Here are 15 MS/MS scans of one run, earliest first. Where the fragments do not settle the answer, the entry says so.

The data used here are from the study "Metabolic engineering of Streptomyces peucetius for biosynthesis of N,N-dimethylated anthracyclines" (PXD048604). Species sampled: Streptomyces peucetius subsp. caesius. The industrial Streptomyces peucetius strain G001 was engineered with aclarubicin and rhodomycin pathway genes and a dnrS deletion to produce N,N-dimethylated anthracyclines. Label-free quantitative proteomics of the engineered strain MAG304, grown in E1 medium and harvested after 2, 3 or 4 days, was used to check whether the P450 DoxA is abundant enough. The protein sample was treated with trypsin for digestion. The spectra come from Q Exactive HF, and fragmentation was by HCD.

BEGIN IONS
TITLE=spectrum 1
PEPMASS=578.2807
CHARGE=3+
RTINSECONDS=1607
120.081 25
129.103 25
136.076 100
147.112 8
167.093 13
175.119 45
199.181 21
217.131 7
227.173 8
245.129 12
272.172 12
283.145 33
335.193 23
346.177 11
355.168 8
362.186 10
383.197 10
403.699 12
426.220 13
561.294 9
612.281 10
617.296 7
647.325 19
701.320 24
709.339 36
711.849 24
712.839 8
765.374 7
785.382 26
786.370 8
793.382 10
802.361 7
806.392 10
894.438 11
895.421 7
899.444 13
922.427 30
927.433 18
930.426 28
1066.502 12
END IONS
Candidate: YFEARPYPPGEH(+57.02)GR (moderate)
Precursor neutral mass: 1731.820 Da
Peak identities:
175.119	y1
426.220	y3
612.281	y5
709.339	y6
355.168	y6++
806.392	y7
403.699	y7++
1066.502	y9
647.325	y11++
711.849	y12++
785.382	y13++
927.433	b7
283.145	a2
899.444	a7
120.081	imm(F)
136.076	imm(Y)

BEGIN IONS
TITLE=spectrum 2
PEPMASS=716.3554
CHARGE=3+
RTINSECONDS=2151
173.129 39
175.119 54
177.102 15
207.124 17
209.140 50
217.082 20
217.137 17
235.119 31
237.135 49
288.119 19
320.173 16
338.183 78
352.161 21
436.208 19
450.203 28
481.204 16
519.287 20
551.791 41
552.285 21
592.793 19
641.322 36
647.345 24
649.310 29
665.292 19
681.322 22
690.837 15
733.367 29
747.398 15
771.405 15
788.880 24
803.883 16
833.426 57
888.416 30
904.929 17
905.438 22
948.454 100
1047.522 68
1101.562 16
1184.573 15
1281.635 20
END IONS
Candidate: TVHVDEPSPHVDWQSGTVR with an M+1 precursor (very strong)
Formula: C93H140N28O31
Intensity explained: 76%
Protein's organism: Streptomyces peucetius
Precursor neutral mass: 2146.044 Da (M+1 peak)
Peak identities:
175.119	y1
519.287	y5
647.345	y6
833.426	y7
948.454	y8
1047.522	y9
1184.573	y10
592.793	y10++
1281.635	y11
641.322	y11++
733.367	y13++
904.929	y16++
649.310	y17+++
338.183	b3
552.285	b5
681.322	b6
788.880	y14-H2O++
320.173	b3-H2O
173.129	a2
207.124	int. PH-CO
209.140	int. VH-CO
235.119	int. PH
237.135	int. VH
352.161	int. HVD
481.204	int. HVDE
905.438	y16++ M+1

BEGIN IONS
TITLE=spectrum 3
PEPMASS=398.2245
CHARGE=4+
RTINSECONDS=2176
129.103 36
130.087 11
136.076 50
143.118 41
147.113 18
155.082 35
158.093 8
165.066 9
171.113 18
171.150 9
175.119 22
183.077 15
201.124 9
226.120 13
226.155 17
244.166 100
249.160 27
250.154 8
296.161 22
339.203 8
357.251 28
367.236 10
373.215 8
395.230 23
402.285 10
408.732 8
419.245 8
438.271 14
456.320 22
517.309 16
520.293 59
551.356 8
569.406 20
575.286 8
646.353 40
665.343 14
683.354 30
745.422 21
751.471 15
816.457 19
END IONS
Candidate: MDKTVVVAVEDRVK with an M+1 precursor (very strong)
Formula: C68H121N19O22S
Intensity explained: 24%
Protein's organism: Streptomyces peucetius
Precursor neutral mass: 1588.869 Da (M+1 peak)
Peak identities:
147.113	y1
402.285	y3
517.309	y4
646.353	y5
745.422	y6
373.215	y6++
816.457	y7
408.732	y7++
575.286	b5
129.103	y1-H2O
130.087	y1-NH3
250.154	y4-H2O++

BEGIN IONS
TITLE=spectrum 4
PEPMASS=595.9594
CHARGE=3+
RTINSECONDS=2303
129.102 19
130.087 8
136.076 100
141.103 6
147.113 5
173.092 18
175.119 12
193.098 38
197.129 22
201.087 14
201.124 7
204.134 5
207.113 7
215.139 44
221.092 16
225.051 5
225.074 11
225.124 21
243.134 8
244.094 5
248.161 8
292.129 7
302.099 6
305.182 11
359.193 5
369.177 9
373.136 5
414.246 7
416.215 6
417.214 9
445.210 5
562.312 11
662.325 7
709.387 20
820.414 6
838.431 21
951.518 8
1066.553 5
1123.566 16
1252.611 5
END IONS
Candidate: ELGYAEGDIEFK(+57.02)ETK (weak); else ELGYAEGDIEFKE(+57.02)TK (very weak)
Precursor neutral mass: 1784.856 Da
Peak identities, assuming the first:
147.113	y1
248.161	y2
709.387	y5
838.431	y6
951.518	y7
1123.566	y9
1252.611	y10
662.325	y11++
243.134	b2
129.102	y1-H2O
130.087	y1-NH3
359.193	y3-H2O
820.414	y6-H2O
225.124	b2-H2O
445.210	b4-H2O
215.139	a2
173.092	int. AE-CO
193.098	int. GY-CO
201.087	int. AE
221.092	int. GY
292.129	int. GYA
302.099	int. EGD
373.136	int. AEGD
416.215	int. K(+57.02)ET
136.076	imm(Y)

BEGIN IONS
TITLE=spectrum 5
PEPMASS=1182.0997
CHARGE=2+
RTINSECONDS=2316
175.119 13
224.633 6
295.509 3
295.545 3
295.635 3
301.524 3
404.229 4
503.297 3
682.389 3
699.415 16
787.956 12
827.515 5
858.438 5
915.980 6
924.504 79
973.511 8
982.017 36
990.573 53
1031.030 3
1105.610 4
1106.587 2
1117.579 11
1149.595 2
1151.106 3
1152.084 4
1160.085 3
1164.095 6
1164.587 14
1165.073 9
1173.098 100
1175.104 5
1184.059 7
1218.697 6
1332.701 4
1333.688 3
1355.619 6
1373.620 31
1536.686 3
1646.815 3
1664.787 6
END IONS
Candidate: unidentified
Precursor neutral mass: 2362.185 Da

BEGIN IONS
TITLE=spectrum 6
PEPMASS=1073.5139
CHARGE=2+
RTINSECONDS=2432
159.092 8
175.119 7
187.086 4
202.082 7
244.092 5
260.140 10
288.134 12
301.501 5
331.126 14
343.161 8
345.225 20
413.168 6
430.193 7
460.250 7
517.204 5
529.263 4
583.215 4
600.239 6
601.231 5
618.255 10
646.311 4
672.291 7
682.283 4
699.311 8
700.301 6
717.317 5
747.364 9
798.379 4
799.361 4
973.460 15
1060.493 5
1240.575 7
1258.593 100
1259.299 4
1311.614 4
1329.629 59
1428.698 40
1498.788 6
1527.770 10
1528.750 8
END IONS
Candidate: TWSNEVVAPTSPETGEDAVR with an M+1 precursor (very strong)
Formula: C91H141N25O35
Intensity explained: 89%
Protein's organism: Streptomyces peucetius
Precursor neutral mass: 2145.013 Da (M+1 peak)
Peak identities:
175.119	y1
345.225	y3
460.250	y4
646.311	y6
747.364	y7
973.460	y9
1060.493	y10
1258.593	y12
1329.629	y13
1428.698	y14
1527.770	y15
288.134	b2
618.255	b5
717.317	b6
1240.575	y12-H2O
1311.614	y13-H2O
600.239	b5-H2O
601.231	b5-NH3
699.311	b6-H2O
700.301	b6-NH3
798.379	b7-H2O
799.361	b7-NH3
260.140	a2
202.082	int. SN
244.092	int. NE
331.126	int. SNE
343.161	int. NEV
430.193	int. SNEV
517.204	int. WSNE
159.092	imm(W)

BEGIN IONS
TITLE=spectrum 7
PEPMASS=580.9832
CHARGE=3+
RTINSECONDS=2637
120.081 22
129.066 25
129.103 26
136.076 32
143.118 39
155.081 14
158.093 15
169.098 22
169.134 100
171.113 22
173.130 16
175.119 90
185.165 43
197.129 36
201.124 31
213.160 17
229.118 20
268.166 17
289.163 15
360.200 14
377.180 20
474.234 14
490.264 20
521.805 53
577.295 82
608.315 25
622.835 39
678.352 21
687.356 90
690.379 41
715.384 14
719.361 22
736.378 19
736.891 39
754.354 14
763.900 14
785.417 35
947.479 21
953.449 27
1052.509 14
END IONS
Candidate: AVPVESDTPLSEALRR with an M+1 precursor (strong)
Formula: C74H126N22O26
Intensity explained: 37%
Protein's organism: Streptomyces peucetius
Precursor neutral mass: 1739.928 Da (M+1 peak)
Peak identities:
175.119	y1
521.805	y9++
622.835	y11++
687.356	y12++
736.891	y13++
785.417	y14++
171.113	b2
268.166	b3
158.093	y1-NH3
678.352	y12-H2O++
143.118	a2

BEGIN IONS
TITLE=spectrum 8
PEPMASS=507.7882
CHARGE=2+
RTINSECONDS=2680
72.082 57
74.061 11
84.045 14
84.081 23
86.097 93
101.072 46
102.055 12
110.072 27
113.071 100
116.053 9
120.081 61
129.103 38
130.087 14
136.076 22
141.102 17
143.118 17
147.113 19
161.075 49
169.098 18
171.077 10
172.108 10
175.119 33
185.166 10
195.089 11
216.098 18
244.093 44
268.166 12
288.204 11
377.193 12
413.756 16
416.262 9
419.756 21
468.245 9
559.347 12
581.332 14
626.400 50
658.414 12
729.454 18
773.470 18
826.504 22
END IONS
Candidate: (+57.02)-MPAVAELVK (moderate); else M(+57.02)PAVAELVK (very weak)
Precursor neutral mass: 1013.562 Da
Peak identities, assuming the first:
147.113	y1
559.347	y5
658.414	y6
729.454	y7
826.504	y8
413.756	y8++
129.103	y1-H2O
130.087	y1-NH3
161.075	a1
268.166	int. PAV
468.245	int. PAVAE
581.332	int. PAVAEL
72.082	imm(V)
84.045	imm(E-H2O)
84.081	imm(K-NH3)
86.097	imm(L/I)
102.055	imm(E)

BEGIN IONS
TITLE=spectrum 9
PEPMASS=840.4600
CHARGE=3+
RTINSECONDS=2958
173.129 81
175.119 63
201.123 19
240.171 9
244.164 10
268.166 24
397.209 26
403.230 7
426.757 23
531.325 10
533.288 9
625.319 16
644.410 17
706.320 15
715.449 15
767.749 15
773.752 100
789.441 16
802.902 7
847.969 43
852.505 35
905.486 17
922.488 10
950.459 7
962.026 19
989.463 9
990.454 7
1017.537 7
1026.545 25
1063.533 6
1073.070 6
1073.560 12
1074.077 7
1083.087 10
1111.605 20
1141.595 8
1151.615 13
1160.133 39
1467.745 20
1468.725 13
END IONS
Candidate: SLPGLEIDGNR(+14.02)VISSDHALKLDR (moderate); else SLPGLEIDGNRVISSD(+14.02)HALKLDR (very weak)
Precursor neutral mass: 2518.358 Da
Peak identities, assuming the first:
175.119	y1
403.230	y3
531.325	y4
644.410	y5
715.449	y6
852.505	y7
426.757	y7++
1141.595	y10
847.969	y15++
905.486	y16++
962.026	y17++
1026.545	y18++
1083.087	y19++
1111.605	y20++
1160.133	y21++
773.752	y21+++
201.123	b2
1017.537	y18-H2O++
1074.077	y19-H2O++
1151.615	y21-NH3++
173.129	a2
268.166	int. LPG
397.209	int. PGLE
625.319	int. PGLEID

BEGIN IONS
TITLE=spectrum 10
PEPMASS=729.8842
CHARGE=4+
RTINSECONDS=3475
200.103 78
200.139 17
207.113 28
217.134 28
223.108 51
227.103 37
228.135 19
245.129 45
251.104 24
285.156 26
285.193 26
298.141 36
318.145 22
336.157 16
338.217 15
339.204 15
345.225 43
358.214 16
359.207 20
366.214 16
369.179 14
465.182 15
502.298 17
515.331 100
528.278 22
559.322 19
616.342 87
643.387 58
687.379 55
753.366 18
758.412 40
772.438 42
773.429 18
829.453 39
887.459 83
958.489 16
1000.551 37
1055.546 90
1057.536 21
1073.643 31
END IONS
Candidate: GAAISFTLGDIHPHDVGQVLDEQGIAVR with an M+1 precursor (strong)
Formula: C128H203N37O41
Intensity explained: 37%
Protein's organism: Streptomyces peucetius
Precursor neutral mass: 2915.508 Da (M+1 peak)
Peak identities:
345.225	y3
515.331	y5
643.387	y6
772.438	y7
887.459	y8
1000.551	y9
200.103	b3
958.489	b19++
285.156	int. VGQ
318.145	int. SFT-H2O
336.157	int. SFT

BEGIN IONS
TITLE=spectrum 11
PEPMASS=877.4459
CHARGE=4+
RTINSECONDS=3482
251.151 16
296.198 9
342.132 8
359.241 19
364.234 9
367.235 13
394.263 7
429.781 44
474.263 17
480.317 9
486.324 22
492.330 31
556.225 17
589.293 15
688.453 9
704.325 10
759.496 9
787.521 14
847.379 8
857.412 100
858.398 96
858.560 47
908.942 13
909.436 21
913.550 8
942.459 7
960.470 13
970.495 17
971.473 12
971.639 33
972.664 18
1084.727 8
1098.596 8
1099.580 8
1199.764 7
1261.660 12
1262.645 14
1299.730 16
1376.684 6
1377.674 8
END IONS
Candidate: KLHIPVVAILDTNC(+57.02)DPDEVDYKIPGN(+0.98)DDAIR (moderate); else KLHIPVVAILDTN(+0.98)C(+57.02)DPDEVDYKIPGNDDAIR (very weak); else KLHIPVVAILDTNC(+57.02)DPDEVDYKIPGNDDAIR with an M+1 precursor (very weak)
Protein's organism: Streptomyces peucetius
Precursor neutral mass: 3505.754 Da
Peak identities, assuming the first:
359.241	y3
474.263	y4
589.293	y5
704.325	y6
858.398	y8
971.473	y9
1099.580	y10
1262.645	y11
1377.674	y12
909.436	y16++
492.330	b4
688.453	b6
787.521	b7
394.263	b7++
858.560	b8
429.781	b8++
971.639	b9
486.324	b9++
1084.727	b10
1199.764	b11
251.151	int. LH
296.198	int. PVV
342.132	int. PDE
364.234	int. LHI
367.235	int. PVVA
480.317	int. PVVAI
556.225	int. PDEVD

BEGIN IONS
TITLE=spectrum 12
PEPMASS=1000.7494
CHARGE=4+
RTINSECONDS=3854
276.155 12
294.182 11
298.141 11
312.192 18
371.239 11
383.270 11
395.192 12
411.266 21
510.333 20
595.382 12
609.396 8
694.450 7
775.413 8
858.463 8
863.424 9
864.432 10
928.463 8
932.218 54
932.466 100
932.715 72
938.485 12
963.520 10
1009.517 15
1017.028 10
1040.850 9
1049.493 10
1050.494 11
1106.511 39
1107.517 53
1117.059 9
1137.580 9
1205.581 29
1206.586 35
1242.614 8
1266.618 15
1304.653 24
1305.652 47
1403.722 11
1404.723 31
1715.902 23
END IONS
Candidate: SGEPPAELVEAGVLPVRC(+57.02)DITDAEQVEQAYKEIEEK with an M+1 precursor (weak)
Precursor neutral mass: 3998.968 Da (M+1 peak)
Peak identities:
276.155	y2
775.413	y6
938.485	y7
1009.517	y8
1137.580	y9
1266.618	y10
1242.614	y33+++
932.218	y33++++
1304.653	y35+++
932.466	y33++++ M+1
932.715	y33++++ M+2

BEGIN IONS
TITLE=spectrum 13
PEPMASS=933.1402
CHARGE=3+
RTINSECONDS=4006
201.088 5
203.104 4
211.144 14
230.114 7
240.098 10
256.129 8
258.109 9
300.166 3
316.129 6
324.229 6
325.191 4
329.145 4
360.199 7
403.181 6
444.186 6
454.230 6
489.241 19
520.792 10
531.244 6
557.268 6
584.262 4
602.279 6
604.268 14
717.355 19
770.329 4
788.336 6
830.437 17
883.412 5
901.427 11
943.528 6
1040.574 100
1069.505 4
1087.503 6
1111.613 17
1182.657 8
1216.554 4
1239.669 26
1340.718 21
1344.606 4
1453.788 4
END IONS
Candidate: none found
Precursor neutral mass: 2796.399 Da

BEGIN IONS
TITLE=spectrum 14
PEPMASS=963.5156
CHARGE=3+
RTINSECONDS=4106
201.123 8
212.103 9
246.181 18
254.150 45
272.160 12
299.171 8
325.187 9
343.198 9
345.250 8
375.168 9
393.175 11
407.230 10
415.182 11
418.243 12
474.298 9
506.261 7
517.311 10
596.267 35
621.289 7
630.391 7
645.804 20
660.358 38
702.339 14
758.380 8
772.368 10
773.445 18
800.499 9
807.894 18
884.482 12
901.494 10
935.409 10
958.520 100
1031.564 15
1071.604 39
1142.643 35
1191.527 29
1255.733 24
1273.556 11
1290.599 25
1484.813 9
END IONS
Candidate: ISAYADANEANAVIGTAIALGQLGEEVVK with an M+1 precursor (strong)
Formula: C126H207N33O44
Intensity explained: 68%
Precursor neutral mass: 2887.525 Da (M+1 peak)
Peak identities:
246.181	y2
345.250	y3
474.298	y4
660.358	y6
773.445	y7
901.494	y8
958.520	y9
1071.604	y10
1142.643	y11
1255.733	y12
201.123	b2
272.160	b3
506.261	b5
621.289	b6
935.409	b9
1191.527	b12
1290.599	b13
254.150	b3-H2O
299.171	int. LGQ
343.198	int. IGTA
393.175	int. SAYA
415.182	int. GEEV

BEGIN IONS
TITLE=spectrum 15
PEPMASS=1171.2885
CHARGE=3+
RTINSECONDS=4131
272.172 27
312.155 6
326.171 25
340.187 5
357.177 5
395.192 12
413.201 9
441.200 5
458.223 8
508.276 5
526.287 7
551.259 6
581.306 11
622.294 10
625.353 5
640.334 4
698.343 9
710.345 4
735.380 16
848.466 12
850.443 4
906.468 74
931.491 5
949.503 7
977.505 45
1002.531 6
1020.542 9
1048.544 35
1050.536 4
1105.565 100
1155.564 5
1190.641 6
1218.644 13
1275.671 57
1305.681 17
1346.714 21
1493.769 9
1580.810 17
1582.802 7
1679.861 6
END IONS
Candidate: GDGHLAALLTAGLDPVESLVSFAGIGAAPVETFASR with an M+2 precursor (very strong)
Formula: C157H249N41O50
Intensity explained: 86%
Precursor neutral mass: 3510.844 Da (M+2 peak)
Peak identities:
581.306	y5
710.345	y6
906.468	y8
977.505	y9
1048.544	y10
1105.565	y11
1218.644	y12
1275.671	y13
1346.714	y14
1493.769	y15
1580.810	y16
1679.861	y17
551.259	b6
622.294	b7
735.380	b8
848.466	b9
949.503	b10
1020.542	b11
1190.641	b13
1305.681	b14
931.491	b10-H2O
1002.531	b11-H2O
850.443	b18-H2O++
312.155	int. DPV
326.171	int. LDP
357.177	int. AGLD
413.201	int. PVES
441.200	int. DPVE
526.287	int. PVESL
625.353	int. PVESLV